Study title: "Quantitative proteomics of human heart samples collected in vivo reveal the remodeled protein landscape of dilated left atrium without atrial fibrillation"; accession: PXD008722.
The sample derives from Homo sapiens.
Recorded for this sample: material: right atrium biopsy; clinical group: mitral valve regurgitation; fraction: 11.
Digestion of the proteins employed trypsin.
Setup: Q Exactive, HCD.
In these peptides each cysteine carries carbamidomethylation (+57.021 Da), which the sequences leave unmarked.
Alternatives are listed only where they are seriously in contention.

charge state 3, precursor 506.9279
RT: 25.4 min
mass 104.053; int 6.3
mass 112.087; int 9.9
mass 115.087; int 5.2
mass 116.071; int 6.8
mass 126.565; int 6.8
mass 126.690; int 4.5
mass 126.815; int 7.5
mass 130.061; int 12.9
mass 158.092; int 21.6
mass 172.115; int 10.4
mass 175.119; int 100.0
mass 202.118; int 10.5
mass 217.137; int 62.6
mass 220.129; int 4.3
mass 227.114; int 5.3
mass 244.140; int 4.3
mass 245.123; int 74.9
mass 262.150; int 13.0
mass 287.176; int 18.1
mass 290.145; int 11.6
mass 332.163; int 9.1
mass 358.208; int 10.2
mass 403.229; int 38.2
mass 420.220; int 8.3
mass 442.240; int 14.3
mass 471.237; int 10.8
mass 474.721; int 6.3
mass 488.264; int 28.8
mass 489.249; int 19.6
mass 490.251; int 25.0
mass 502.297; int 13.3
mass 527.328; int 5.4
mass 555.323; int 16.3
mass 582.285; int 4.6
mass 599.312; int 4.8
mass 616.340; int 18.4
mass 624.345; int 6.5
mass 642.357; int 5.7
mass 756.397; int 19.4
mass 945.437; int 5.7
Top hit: DRVALSNM(ox)NVIDR 99%
Molecular formula: C61H107N21O22S
Mass error: -0.1 ppm
Share of listed intensity explained: 46%
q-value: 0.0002
Measured neutral mass: 1517.762 Da
Residues the ladder does not order: D1-A4
Matched peaks: 104.053 = Imm-M | 112.087 = Imm-R-NH3 | 158.092 = y1-NH3 | 175.119 = y1 | 202.118 = y3^2+ | 244.140 = a2 | 290.145 = y2 | 403.229 = y3 | 442.240 = b4 | 502.297 = y4 | 527.328 = a5 | 555.323 = b5 | 599.312 = y5-NH3 | 616.340 = y5 | 624.345 = b6-H2O | 642.357 = b6 | 756.397 = b7